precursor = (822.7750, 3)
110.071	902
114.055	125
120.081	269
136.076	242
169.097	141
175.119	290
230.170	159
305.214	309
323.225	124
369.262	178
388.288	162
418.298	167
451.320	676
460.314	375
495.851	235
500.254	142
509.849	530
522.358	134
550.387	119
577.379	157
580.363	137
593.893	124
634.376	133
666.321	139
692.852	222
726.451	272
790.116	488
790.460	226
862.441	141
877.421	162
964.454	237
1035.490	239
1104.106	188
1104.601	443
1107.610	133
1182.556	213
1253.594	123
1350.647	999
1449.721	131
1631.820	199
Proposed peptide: [TMTpro]-K[TMTpro]LS[Phospho]VPAFASSLTSC[Carbamidomethyl]GPR, 99%
Mods: a TMTpro tag on the N-terminus, a TMTpro tag on K1, phosphorylation on S3 and carbamidomethylation on C14; Error: +1.3 ppm; Bond coverage: 9 of 16; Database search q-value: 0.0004; Species: Homo sapiens; Stretches of unproven order: L2-S3, S10-P16
Assigned peaks: imm. F at 120.081; PA internal at 169.097; y1 at 175.119; cleaved tag at 305.214; b1++ at 369.262; b3-H3PO4++ at 460.314; b4-H3PO4++ at 509.849; b6-H3PO4++ at 593.893; b6-NH3++ at 634.376; p-H3PO4+++ at 790.116; y8 at 877.421; y9 at 964.454; y10 at 1035.490; y11 at 1182.556; y12 at 1253.594; y13 at 1350.647; y14 at 1449.721; y16-H3PO4 at 1631.820

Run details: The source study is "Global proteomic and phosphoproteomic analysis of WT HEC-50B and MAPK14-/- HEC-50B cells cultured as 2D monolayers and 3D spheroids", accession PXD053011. Sample from Homo sapiens. Conditions of this sample: strain: HEC-50B; material: cells; time: 12 days culture; extract: phosphopeptides (Fe-NTA enrichment); mixed conditions: wild type and MAPK14 knockout, 2D monolayer and 3D spheroid; fraction: 2. Enzyme: trypsin. Setup: Orbitrap Exploris 480, HCD.